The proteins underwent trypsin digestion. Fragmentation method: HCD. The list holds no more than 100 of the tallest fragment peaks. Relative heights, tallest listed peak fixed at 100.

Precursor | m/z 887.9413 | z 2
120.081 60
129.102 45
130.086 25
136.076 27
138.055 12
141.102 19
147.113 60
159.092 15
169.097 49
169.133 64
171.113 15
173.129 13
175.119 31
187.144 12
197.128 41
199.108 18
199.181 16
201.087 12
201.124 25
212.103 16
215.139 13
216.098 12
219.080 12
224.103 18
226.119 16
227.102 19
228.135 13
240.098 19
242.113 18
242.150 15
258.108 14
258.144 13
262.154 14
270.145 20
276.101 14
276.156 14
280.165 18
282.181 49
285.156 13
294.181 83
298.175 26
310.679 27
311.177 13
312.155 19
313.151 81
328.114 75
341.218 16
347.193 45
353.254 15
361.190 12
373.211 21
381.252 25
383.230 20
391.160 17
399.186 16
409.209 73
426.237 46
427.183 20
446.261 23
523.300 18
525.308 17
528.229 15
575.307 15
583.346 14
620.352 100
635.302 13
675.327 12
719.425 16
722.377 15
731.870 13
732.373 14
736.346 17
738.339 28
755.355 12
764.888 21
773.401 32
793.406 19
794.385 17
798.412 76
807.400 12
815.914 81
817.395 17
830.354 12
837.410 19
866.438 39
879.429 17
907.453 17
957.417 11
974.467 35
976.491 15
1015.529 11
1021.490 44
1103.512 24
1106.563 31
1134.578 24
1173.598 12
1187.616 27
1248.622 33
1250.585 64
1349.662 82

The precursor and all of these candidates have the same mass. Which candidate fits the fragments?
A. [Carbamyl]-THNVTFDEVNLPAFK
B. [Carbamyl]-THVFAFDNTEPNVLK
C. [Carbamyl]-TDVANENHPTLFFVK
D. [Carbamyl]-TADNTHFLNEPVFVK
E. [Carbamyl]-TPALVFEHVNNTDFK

E, that is, [Carbamyl]-TPALVFEHVNNTDFK. Matched b and y ion counts: 3 for A, 2 for B, 2 for C, 4 for D and 15 for E.

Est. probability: 90%
Peak labels: 147.113: y1, 294.181: y2, 409.209: y3, 738.339: y6, 837.410: y7, 974.467: y8, 1103.512: y9, 1250.585: y10, 675.327: y11++, 731.870: y12++, 815.914: y14++, 242.113: b2, 313.151: b3, 426.237: b4, 525.308: b5, 129.102: y1-H2O, 130.086: y1-NH3, 807.400: y14-NH3++, 224.103: b2-H2O, 285.156: a3, 879.429: precursor-NH3++, 282.181: int PAL, 381.252: int PALV, 120.081: imm F, 732.373: y12++ isotope